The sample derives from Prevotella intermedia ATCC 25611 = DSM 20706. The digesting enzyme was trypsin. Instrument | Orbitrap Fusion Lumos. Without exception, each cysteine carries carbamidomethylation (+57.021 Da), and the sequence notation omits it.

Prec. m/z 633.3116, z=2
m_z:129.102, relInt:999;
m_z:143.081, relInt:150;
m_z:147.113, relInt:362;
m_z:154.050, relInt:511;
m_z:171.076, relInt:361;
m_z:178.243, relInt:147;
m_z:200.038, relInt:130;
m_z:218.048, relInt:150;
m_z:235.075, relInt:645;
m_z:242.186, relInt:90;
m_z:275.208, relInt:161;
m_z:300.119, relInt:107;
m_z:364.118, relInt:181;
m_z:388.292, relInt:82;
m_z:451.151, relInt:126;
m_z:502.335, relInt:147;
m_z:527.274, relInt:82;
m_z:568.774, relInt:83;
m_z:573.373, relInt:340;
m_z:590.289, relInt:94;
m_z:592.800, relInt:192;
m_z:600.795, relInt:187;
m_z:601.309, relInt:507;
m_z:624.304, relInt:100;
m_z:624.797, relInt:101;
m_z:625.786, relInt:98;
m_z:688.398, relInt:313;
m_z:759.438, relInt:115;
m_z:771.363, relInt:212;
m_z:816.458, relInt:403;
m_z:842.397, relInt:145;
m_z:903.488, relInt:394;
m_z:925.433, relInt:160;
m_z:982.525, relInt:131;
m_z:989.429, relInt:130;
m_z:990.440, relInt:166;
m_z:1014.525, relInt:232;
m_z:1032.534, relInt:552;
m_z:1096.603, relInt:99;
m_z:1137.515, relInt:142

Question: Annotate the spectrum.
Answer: y1 +K 147.113, y2 +K 275.208, y3 +L 388.292, y4 +N 502.335, y5 +A 573.373, b2 +SM(+15.99) 235.075, b3 +E 364.118, b4 +S 451.151, y1-18 129.102, y10-17 1014.525, b2-64 171.076, b3-64 300.119, parent-64^2+ 601.309, parent-18^2+ 624.304, parent-17^2+ 624.797

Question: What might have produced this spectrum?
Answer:
1. SM(+15.99)ESGANANLKK	firm, 99%

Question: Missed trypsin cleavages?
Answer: 1 (after K11).

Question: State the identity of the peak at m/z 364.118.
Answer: The m/z 364.118 peak is b3, meaning the first 3 residues (SME), charge 1+.

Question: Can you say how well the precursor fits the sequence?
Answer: m/z (calc) = 633.3114; error = +0.4 ppm.

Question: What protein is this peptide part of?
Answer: MotA/TolQ/ExbB proton channel family protein (CLI71_07610, A0A0H5B5E1), residues 144 to 155.